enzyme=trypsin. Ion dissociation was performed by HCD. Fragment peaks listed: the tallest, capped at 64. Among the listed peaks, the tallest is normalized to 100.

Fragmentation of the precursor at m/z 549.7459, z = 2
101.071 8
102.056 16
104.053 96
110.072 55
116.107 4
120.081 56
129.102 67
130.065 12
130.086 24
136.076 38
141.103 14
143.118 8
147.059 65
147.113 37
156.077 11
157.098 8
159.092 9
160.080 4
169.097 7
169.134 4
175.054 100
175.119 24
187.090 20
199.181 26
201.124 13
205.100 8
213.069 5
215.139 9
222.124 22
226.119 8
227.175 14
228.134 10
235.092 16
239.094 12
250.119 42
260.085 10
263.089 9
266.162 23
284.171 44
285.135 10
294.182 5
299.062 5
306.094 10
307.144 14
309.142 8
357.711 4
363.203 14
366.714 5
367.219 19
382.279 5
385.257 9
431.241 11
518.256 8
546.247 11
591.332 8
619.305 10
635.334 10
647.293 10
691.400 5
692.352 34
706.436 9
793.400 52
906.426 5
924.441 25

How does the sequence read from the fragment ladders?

In neutral form, the 2+ precursor at m/z 549.7459 has a mass of 1097.477 Da.

y series, read from the C-terminus, starting from water plus a proton (19.018):
y1 147.113: +128.095 = K
y2 284.171: +137.058 = H
y3 431.241: +147.070 = F
y5 635.334: +204.093 = a mass that would fit F + G
y6 692.352: +57.018 = G
y7 793.400: +101.048 = T
y8 924.441: +131.041 = M
MH+ minus the last y ion: 174.04 = a gap, left open

We read the b series from the N-terminus, starting from a proton (1.007):
b 175.054: +174.047 = perhaps S + S
b 306.094: +131.040 = M

Partial sequence: (174.047 Da)MTG(204.093 Da)FHK.

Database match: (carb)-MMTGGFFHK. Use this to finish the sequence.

(carb)-M weighs 174.046, for the gap of 174.047.
GF weighs 204.090, for the gap of 204.093.
Peptide mass: 1097.479 Da (calculated).

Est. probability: 99%
What each peak is:
y1 +K: 147.113
y2 +H: 284.171
y3 +F: 431.241
y5 +GF: 635.334
y6 +G: 692.352
y7 +T: 793.400
y8 +M: 924.441
b1 +(carb)-M: 175.054
b2 +M: 306.094
y1-H2O: 129.102
y1-NH3: 130.086
y2-H2O: 266.162
y8-H2O: 906.426
a1: 147.059
FH internal: 285.135
M immonium: 104.053
H immonium: 110.072
F immonium: 120.081